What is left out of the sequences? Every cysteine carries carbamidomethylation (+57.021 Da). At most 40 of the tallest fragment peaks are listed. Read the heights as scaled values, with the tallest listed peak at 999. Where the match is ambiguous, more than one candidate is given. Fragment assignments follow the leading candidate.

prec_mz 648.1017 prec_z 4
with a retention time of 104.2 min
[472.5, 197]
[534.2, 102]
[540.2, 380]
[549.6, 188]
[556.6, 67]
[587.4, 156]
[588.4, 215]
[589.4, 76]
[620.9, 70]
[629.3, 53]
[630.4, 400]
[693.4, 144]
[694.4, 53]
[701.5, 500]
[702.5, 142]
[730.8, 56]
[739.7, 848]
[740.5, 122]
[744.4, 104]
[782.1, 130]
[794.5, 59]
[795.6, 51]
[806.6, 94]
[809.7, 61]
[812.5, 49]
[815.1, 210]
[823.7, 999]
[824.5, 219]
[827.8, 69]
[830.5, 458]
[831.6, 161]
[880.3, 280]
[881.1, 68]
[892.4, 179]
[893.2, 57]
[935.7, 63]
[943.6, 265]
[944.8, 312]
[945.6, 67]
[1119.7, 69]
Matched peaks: no ion series assigned
Peptide: not identified
Observed mass: 2588.378 Da

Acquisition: The sample is from Staphylococcus aureus subsp. aureus str. Newman. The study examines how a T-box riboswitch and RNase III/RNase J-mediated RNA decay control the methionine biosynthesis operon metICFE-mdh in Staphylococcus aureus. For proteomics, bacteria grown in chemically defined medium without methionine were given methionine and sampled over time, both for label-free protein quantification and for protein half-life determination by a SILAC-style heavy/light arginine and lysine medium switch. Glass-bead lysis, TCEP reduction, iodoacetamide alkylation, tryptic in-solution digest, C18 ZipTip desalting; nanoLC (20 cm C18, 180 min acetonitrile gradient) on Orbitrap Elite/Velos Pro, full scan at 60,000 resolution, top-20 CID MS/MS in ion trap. Experimental condition: strain: Newman; material: cells; medium: chemically defined medium without methionine; treatment: methionine addition after methionine deprivation; dose: 10 mM methionine; time: 60 min after methionine addition; method: Orbitrap Elite, label-free. enzyme=trypsin. For these spectra the fragmentation method was CID. MS2 resolution: low (0.5 m/z tolerance).